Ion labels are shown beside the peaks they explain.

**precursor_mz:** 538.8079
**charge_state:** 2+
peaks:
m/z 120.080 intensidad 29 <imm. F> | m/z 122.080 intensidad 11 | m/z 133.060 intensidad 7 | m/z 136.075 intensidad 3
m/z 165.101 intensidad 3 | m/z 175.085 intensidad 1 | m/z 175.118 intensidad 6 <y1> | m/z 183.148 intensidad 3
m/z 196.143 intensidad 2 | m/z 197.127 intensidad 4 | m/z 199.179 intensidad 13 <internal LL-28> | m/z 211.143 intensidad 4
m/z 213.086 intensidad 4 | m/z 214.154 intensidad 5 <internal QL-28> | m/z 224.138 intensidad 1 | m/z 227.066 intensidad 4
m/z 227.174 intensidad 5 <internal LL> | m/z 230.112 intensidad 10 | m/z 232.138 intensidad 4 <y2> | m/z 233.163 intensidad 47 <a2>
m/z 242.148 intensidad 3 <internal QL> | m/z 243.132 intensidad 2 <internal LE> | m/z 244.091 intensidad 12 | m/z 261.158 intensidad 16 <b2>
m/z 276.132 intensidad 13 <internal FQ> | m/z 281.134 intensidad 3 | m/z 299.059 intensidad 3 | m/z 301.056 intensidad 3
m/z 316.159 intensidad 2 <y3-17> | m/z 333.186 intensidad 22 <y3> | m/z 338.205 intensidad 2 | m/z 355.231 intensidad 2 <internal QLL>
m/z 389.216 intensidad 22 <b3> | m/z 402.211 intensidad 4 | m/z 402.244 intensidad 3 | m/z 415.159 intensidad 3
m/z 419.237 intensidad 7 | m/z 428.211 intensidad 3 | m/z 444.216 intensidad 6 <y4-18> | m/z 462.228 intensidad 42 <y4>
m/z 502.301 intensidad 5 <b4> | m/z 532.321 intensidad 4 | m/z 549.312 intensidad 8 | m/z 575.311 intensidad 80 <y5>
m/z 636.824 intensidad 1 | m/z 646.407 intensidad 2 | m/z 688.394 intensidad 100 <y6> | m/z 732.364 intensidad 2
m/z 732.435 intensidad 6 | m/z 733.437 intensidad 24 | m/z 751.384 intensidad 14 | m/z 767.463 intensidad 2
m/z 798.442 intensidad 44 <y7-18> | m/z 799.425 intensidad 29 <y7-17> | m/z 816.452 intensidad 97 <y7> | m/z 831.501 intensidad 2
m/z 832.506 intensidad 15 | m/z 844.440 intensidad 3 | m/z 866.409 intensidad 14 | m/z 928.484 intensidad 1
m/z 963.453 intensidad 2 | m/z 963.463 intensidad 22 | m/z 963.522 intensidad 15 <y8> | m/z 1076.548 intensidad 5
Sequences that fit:
1. LFQLLETGR, 99%
PTMs: none
Mass error: -1.3 ppm
Intensity explained: 73%
Bond coverage: 8 of 8
Measured neutral mass: 1075.601 Da

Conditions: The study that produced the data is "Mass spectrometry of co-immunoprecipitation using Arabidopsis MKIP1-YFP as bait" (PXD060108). Material from Arabidopsis thaliana was analysed. Sample conditions: strain: Col-0; extract: anti-YFP co-immunoprecipitate. The protease here was trypsin. Mass spectrometer used: Q Exactive. Processing: isotope clusters collapsed and converted to charge 1; other peaks left as measured.